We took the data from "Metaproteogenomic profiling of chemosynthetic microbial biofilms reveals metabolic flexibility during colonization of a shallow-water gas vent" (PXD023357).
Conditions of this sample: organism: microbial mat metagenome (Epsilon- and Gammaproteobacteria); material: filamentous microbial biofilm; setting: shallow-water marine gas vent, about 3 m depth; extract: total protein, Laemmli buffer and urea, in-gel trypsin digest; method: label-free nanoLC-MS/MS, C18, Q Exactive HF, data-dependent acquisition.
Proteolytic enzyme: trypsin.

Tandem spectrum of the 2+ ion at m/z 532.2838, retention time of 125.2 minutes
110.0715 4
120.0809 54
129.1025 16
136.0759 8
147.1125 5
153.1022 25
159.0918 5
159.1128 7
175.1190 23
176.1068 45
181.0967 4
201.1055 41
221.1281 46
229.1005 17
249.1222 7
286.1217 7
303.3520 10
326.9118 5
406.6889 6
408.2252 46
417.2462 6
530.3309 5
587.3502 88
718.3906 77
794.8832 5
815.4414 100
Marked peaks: 120.0809 is imm F | 175.1190 is y1 | 201.1055 is int. PM-CO | 221.1281 is a2 | 229.1005 is int. PM | 249.1222 is b2 | 286.1217 is int. PMG | 408.2252 is y7^2 | 417.2462 is y3 | 530.3309 is y4 | 587.3502 is y5 | 718.3906 is y6 | 815.4414 is y7
Best hit: FTPMGLLER - very high
Modified residues: none | Elemental formula: C48H78N12O13S | Theoretical neutral mass: 1062.5532 Da | Mass error: -0.1 ppm | Share of listed intensity explained: 78% | Residues whose order the peaks leave open: F1-T2, L7-E8